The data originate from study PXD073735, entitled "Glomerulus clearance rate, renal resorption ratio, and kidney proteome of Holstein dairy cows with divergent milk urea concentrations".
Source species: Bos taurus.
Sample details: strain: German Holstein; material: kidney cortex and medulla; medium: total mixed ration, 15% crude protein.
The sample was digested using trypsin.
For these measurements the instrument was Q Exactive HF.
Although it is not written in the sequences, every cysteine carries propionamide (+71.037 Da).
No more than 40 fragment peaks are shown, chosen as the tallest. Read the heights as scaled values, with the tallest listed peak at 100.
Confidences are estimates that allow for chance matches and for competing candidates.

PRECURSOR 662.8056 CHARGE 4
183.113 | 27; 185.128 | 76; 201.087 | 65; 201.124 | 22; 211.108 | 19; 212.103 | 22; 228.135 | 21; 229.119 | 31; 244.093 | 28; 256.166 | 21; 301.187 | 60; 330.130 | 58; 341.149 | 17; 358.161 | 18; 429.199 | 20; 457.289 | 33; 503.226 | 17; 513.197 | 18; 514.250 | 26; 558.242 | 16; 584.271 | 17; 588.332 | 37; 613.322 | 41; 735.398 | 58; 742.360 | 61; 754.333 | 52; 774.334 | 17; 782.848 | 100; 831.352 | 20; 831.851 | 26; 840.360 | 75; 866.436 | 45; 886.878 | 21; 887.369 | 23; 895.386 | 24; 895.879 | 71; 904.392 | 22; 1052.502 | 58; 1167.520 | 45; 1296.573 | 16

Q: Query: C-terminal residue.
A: Lysine, K.

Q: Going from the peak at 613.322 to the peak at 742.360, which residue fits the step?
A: Gap: 129.038 | Match: glutamate (E) | Residue mass: 129.043

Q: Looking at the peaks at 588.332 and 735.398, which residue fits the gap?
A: They sit 147.066 apart, and that matches phenylalanine (F) (residue mass 147.068).

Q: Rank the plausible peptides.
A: ALAEEVEVQDGPNEDGEMFMRPGK
Match confidence: confident, 99%

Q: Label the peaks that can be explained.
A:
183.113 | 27 [?]; 185.128 | 76 [b2]; 201.087 | 65 [internal-AE]; 201.124 | 22 [internal-EV-28]; 211.108 | 19 [internal-EV-18]; 212.103 | 22 [internal-PN]; 228.135 | 21 [internal-VQ]; 229.119 | 31 [internal-EV]; 244.093 | 28 [internal-QD]; 256.166 | 21 [b3]; 301.187 | 60 [y3]; 330.130 | 58 [internal-AEE]; 341.149 | 17 [?]; 358.161 | 18 [internal-EEV]; 429.199 | 20 [internal-AEEV]; 457.289 | 33 [y4]; 503.226 | 17 [y13(3+)]; 513.197 | 18 [internal-PNEDG]; 514.250 | 26 [b5]; 558.242 | 16 [?]; 584.271 | 17 [y10(2+)]; 588.332 | 37 [y5]; 613.322 | 41 [b6]; 735.398 | 58 [y6]; 742.360 | 61 [b7]; 754.333 | 52 [y13(2+)]; 774.334 | 17 [y14-17(2+)]; 782.848 | 100 [y14(2+)]; 831.352 | 20 [y15-18(2+)]; 831.851 | 26 [y15-17(2+)]; 840.360 | 75 [y15(2+)]; 866.436 | 45 [y7]; 886.878 | 21 [?]; 887.369 | 23 [?]; 895.386 | 24 [y16-18(2+)]; 895.879 | 71 [y16-17(2+)]; 904.392 | 22 [y16(2+)]; 1052.502 | 58 [y9]; 1167.520 | 45 [y10]; 1296.573 | 16 [y11]

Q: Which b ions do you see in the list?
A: b2, b3, b5, b6 and b7.